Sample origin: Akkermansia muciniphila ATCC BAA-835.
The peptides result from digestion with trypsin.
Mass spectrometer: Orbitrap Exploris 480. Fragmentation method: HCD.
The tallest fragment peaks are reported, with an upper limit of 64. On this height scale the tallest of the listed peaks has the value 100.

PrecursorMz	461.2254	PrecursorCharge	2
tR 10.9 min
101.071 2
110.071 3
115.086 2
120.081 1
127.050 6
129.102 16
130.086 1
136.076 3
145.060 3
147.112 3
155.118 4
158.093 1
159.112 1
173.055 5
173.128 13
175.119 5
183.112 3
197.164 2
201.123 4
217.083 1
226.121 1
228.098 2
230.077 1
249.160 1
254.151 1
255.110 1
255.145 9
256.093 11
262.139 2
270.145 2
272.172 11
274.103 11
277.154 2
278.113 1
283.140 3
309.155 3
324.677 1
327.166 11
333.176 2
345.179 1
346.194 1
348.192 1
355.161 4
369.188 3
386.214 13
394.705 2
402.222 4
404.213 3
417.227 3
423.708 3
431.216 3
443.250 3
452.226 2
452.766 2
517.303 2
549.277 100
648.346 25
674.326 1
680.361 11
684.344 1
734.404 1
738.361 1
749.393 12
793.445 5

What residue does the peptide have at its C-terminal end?
R, that is, arginine.

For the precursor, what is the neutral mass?
From (m/z − 1.00728) × 2 we get 920.436 Da.

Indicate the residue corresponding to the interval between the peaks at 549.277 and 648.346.
A gap of 99.069 fits valine (V), residue mass 99.068.

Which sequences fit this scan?
GDTVYNPR
Certainty: very strong

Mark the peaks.
* 136.076 = imm. Y
* 145.060 = a2
* 158.093 = y1-17
* 173.055 = b2
* 173.128 = int TV-28
* 175.119 = y1
* 183.112 = int TV-18
* 201.123 = int TV
* 217.083 = int DT
* 255.145 = y2-17
* 256.093 = b3-18
* 272.172 = y2
* 274.103 = b3
* 278.113 = int YN
* 324.677 = y5^2
* 355.161 = b4-18
* 369.188 = y3-17
* 386.214 = y3
* 423.708 = y7-18^2
* 549.277 = y4
* 648.346 = y5
* 749.393 = y6

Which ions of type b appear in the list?
b2 and b3.

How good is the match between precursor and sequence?
The calculated value is m/z 461.2249, and the resulting error is +1.1 ppm.

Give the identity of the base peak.
At m/z 549.277: y4, corresponding to the last 4 residues (YNPR), charge 1+.

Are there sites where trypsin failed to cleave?
No, none.